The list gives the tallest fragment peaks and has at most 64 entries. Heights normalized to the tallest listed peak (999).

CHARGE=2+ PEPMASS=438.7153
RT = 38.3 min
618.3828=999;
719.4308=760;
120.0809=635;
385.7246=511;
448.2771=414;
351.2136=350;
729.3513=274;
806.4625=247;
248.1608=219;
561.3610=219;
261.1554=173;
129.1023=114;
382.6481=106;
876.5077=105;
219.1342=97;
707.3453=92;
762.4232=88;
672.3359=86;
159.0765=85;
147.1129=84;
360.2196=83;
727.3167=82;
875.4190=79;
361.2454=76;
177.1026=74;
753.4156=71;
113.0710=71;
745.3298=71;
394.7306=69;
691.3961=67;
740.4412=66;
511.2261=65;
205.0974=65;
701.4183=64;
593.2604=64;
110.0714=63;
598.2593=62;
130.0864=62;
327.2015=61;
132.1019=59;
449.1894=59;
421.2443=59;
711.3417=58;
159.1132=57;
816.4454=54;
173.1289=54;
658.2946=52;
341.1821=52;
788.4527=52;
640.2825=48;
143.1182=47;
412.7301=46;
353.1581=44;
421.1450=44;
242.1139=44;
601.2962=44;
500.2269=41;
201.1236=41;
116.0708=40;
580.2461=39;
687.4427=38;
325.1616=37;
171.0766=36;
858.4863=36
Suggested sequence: FGASHSASL, probability 0.99
Elemental formula: C38H57N11O13
Theoretical neutral mass: 875.4137 Da
Precursor error: +2.6 ppm
Intensity explained: 23%
Bond coverage: 6 of 8
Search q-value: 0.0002
Organism: Homo sapiens
Observed mass: 875.416 Da
Order taken from the database: S4-H5, S6-A7
Peaks accounted for: 132.1019 y1, 219.1342 y2, 601.2962 y6, 672.3359 y7, 729.3513 y8, 205.0974 b2, 500.2269 b5, 658.2946 b7, 745.3298 b8, 201.1236 y2-H2O, 711.3417 y8-H2O, 640.2825 b7-H2O, 727.3167 b8-H2O, 177.1026 a2, 353.1581 internal GASH, 110.0714 immonium H, 120.0809 immonium F

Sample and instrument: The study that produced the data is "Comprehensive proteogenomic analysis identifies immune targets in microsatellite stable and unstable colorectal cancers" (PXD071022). The sample material stems from Homo sapiens. Sample details: material: primary tumor tissue (colon); clinical group: gastrointestinal stromal tumor; extract: HLA class I peptides (W6/32 immunoprecipitation). Keep in mind that nobody digested this sample with a protease before measuring it. Measurements were performed with Orbitrap Ascend as the instrument.